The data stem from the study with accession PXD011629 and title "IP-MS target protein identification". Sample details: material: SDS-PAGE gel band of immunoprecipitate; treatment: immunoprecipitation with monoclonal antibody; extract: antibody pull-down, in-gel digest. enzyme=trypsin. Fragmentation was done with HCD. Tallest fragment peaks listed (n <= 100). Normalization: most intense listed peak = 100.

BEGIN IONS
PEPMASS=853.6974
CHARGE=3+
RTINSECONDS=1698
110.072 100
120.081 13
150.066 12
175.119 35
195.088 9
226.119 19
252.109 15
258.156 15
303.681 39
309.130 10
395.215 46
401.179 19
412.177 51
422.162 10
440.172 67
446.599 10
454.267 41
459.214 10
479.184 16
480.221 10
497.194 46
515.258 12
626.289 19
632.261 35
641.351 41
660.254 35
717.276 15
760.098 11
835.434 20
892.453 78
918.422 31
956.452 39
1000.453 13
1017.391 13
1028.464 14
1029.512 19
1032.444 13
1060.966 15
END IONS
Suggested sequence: GMGGHGYGGAGDASSGFHGGHFVHM[Oxidation]R
Estimated confidence: 0.90
Formula: C108H151N37O33S2
Calculated mass: 2558.0716 Da
Precursor mass error: -0.5 ppm
Share of listed intensity explained: 72%
Cleavages seen: 8 of 25
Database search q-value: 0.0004
Protein: Heterogeneous nuclear ribonucleoprotein H3 (HNRNPH3, P31942)
Residues: 175-200
Stretches of unproven order: G1-H5, G9-D12, A13-H18, G19-V23, H24-M25
Annotation: H immonium 110.072, F immonium 120.081, y1 175.119, int(GGH) 252.109, y2-CH4SO 258.156, int(GGHG) 309.130, y3-CH4SO 395.215, a5 412.177, b5-H2O 422.162, b5 440.172, y3 459.214, b6-H2O 479.184, b6 497.194, a7 632.261, y5-CH4SO 641.351, b7 660.254, b8 717.276, y7-CH4SO 835.434, y8-CH4SO 892.453, y8 956.452, b12 1017.391, y9-CH4SO 1029.512